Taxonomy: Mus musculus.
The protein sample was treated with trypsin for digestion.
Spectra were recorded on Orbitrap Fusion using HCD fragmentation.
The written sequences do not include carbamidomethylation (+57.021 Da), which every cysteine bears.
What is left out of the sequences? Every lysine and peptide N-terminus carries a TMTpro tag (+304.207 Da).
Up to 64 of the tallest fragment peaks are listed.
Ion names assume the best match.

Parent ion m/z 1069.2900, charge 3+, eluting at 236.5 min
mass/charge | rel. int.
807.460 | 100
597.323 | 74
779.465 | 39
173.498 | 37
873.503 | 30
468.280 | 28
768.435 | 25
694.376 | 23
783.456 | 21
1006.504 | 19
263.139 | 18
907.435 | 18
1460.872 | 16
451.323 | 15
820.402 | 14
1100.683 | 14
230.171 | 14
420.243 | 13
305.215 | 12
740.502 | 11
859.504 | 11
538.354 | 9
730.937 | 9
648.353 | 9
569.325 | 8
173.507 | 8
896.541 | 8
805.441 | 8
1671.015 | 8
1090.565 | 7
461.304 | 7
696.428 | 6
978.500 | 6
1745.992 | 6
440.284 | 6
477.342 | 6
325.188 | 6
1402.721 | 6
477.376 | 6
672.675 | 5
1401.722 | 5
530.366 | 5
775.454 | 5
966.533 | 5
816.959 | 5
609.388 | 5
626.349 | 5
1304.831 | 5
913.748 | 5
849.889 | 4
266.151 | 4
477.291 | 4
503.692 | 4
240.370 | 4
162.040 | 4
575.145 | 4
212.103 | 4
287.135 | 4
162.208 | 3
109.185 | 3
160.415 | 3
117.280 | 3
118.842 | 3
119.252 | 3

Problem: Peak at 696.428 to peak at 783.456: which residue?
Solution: Observed difference: 87.028. Matching residue: serine (S). Residue mass: 87.032.

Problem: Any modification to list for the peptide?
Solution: The answer is no.

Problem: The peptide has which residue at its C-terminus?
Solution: The residue is lysine (K).

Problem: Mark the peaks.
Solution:
ion	m/z
y1	451.323
y2	538.354
y3	609.388
y4	696.428
y5	783.456
y6	896.541
y12	1460.872
y12++	730.937
y14	1671.015
y16++	1100.683
b1	420.243
b3	648.353
b5	820.402
b6	907.435
b7	1006.504
b9++	768.435
b10++	816.959
b11	1745.992
b11++	873.503
internal-PPA	266.151
internal-PALSV	468.280
internal-PKPL	740.502
whole tag	305.215

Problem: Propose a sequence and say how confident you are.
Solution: DVEGDSVPKPLPPALSVISSASK (0.99)